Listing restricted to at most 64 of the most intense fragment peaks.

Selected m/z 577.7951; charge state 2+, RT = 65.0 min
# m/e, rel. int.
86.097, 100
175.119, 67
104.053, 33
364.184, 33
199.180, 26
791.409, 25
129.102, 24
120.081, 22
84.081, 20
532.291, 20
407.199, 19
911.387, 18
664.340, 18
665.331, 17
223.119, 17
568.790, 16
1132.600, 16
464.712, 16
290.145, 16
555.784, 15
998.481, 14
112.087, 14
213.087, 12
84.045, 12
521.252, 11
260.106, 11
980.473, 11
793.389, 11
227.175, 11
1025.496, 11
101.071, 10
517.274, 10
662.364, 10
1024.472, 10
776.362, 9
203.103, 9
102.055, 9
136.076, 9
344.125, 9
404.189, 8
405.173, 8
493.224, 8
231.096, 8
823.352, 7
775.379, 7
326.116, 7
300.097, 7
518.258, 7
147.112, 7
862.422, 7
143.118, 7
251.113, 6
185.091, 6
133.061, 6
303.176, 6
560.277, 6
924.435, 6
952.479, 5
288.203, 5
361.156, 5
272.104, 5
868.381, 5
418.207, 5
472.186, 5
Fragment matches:
175.119	y1 +R
662.364	y5
791.409	y6 +E
464.712	y7(2+) +D(+21.98)
521.252	y8(2+) +L
227.175	b2 +IL
364.184	b3 +D(+21.98)
493.224	b4 +E
980.473	b8
911.387	y7-NH3
1024.472	y8-NH3
199.180	a2
952.479	a8
568.790	p-H2O(2+)
84.045	imm. E-H2O
86.097	imm. L/I
102.055	imm. E
112.087	imm. R-NH3
Interpretation: ILDELTLC(+57.02)R + a sodium ion in place of a proton (+21.982 Da) (site open), probability 90%
Neutral mass: 1153.576 Da

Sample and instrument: In terms of species, the sample is from Homo sapiens. Protein digestion was performed with trypsin. The peptide ions were fragmented by HCD; the mass spectrometer was Q Exactive.